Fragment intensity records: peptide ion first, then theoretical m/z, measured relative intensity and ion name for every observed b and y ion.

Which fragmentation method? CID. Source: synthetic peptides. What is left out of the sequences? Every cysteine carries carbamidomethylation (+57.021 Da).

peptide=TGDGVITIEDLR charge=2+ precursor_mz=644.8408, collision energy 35
274.10, 41 b3
288.20, 178 y2
331.12, 25 b4
403.23, 68 y3
430.19, 261 b5
430.25, 261 y7 2+
479.78, 2 y8 2+
508.29, 4 y9 2+
532.27, 187 y4
543.28, 192 b6
565.81, 14 y10 2+
594.32, 7 y11 2+
746.40, 630 y6
757.41, 54 b8
859.49, 999 y7
886.45, 27 b9
958.56, 39 y8
1001.48, 156 b10
1015.58, 61 y9
1114.56, 11 b11
1130.61, 16 y10
1187.63, 1 y11

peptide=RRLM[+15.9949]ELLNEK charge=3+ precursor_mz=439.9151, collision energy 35
138.58, 1 y2 2+
147.11, 132 y1
157.11, 16 b2 2+
252.14, 3 y4 2+
276.16, 48 y2
287.17, 22 b4 2+
308.69, 4 y5 2+
313.21, 12 b2
351.69, 102 b5 2+
373.21, 16 y6 2+
390.20, 87 y3
408.23, 179 b6 2+
446.73, 2 y7 2+
464.77, 264 b7 2+
503.27, 97 y8 2+
503.28, 97 y4
521.79, 913 b8 2+
581.32, 15 y9 2+
586.32, 999 b9 2+
616.37, 79 y5
702.37, 2 b5
745.41, 14 y6
892.44, 3 y7
928.54, 2 b7
1005.53, 3 y8

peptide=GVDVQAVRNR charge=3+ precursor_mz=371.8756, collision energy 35
157.10, 74 b2
175.12, 2 y1
223.14, 1 y3 2+
272.12, 21 b3
289.16, 1 y2
308.19, 4 y5 2+
372.22, 1 y6 2+
421.75, 56 y7 2+
445.26, 1 y3
470.25, 4 b9 2+
479.26, 999 y8 2+
499.25, 1 b5
528.80, 1 y9 2+
544.33, 1 y4
570.29, 2 b6
669.36, 1 b7

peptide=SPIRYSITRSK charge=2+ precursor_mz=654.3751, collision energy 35
234.14, 85 y2
298.18, 51 b3
309.17, 13 b5 2+
346.21, 30 y6 2+
352.69, 18 b6 2+
390.25, 52 y3
409.23, 26 b7 2+
454.28, 234 b4
491.29, 83 y4
505.79, 97 y8 2+
537.81, 999 b9 2+
562.33, 87 y9 2+
581.32, 533 b10 2+
604.38, 74 y5
617.34, 74 b5
691.41, 124 y6
704.37, 75 b6
817.46, 131 b7
854.47, 371 y7
918.50, 117 b8
1010.57, 64 y8
1074.61, 18 b9
1123.66, 9 y9
1161.64, 75 b10

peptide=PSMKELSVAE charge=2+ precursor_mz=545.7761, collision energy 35
185.09, 69 b2
219.10, 502 y2
287.14, 5 b5 2+
316.13, 35 b3
318.17, 44 y3
343.68, 40 b6 2+
387.20, 28 b7 2+
388.21, 14 y7 2+
405.20, 212 y4
436.73, 113 b8 2+
444.23, 99 b4
472.25, 360 b9 2+
497.25, 28 y9 2+
518.28, 104 y5
573.27, 93 b5
647.32, 60 y6
686.35, 519 b6
773.39, 188 b7
775.42, 120 y7
872.45, 999 b8
906.46, 226 y8
943.49, 498 b9
993.49, 163 y9

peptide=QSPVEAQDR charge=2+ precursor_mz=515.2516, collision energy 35
175.12, 114 y1
216.10, 146 b2
245.12, 20 y4 2+
290.15, 184 y2
313.15, 23 b3
359.18, 34 y6 2+
407.71, 999 y7 2+
412.22, 28 b4
418.20, 246 y3
451.22, 90 y8 2+
489.24, 459 y4
541.26, 50 b5
612.30, 54 b6
618.28, 370 y5
717.35, 34 y6
740.36, 47 b7
814.41, 438 y7
855.38, 61 b8
901.44, 41 y8

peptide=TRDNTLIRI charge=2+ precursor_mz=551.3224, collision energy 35
244.12, 4 b4 2+
257.69, 12 y4 2+
258.16, 183 b2
288.20, 174 y2
294.64, 12 b5 2+
308.21, 1 y5 2+
351.18, 27 b6 2+
365.23, 3 y6 2+
373.18, 539 b3
401.29, 162 y3
422.75, 5 y7 2+
485.78, 999 b8 2+
487.23, 72 b4
500.80, 157 y8 2+
514.37, 178 y4
588.27, 133 b5
615.42, 153 y5
701.36, 512 b6
729.46, 660 y6
814.44, 637 b7
844.49, 664 y7
970.54, 21 b8
1000.59, 1 y8